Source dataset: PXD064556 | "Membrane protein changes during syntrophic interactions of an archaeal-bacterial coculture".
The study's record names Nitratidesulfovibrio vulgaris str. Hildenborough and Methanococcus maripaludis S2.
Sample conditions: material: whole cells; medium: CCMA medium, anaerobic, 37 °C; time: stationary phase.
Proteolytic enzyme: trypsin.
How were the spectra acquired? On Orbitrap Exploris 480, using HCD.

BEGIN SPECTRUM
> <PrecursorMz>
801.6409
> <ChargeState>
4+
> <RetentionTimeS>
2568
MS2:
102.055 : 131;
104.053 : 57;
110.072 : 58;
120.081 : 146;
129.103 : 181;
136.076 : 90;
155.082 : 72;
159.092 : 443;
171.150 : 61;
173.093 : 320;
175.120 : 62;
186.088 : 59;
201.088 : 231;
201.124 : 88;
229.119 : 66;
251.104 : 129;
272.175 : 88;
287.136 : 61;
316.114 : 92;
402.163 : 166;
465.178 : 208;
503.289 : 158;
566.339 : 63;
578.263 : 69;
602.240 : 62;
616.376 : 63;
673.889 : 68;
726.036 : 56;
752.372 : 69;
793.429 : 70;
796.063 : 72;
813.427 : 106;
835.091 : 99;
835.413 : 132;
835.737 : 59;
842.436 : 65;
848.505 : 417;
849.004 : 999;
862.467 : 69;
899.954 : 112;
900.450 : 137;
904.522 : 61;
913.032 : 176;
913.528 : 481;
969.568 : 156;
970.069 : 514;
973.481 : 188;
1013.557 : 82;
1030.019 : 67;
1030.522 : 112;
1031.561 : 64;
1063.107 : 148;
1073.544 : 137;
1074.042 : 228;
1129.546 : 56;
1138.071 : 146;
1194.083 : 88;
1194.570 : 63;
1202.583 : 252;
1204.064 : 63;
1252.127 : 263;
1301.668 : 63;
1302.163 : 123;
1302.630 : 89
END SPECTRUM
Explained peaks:
- 813.427: y6
- 1013.557: y8 +SI
- 842.436: y13++
- 899.954: y14++ +D
- 973.481: y15++ +F
- 1030.019: y16++ +L
- 1073.544: y17++ +S
- 1138.071: y18++ +E
- 1202.583: y19++ +E
- 1252.127: y20++ +V
- 835.091: y20+++
- 1301.668: y21++ +V
- 201.088: b2 +AE
- 316.114: b3 +D
- 602.240: b6 +TNA
- 129.103: y1-H2O
- 1129.546: y18-NH3++
- 1194.083: y19-NH3++
- 173.093: a2
- 287.136: int. TNA
- 402.163: int. DTNA
- 102.055: E immonium
- 110.072: H immonium
- 120.081: F immonium
- 900.450: y14++ 13C
- 1030.522: y16++ 13C
- 1074.042: y17++ 13C
- 1302.163: y21++ 13C
Proposed sequence: AEDTNAVVEESLFDEFKEHSISEFFRK [near certain, 99%]
Modifications: none
Calculated mass: 3202.5095 Da
Precursor error: +7.8 ppm
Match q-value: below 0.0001
Organism: Methanococcus maripaludis
Residues whose order the peaks leave open: A1-E2, T4-A6, E15-H19, S20-I21, S22-K27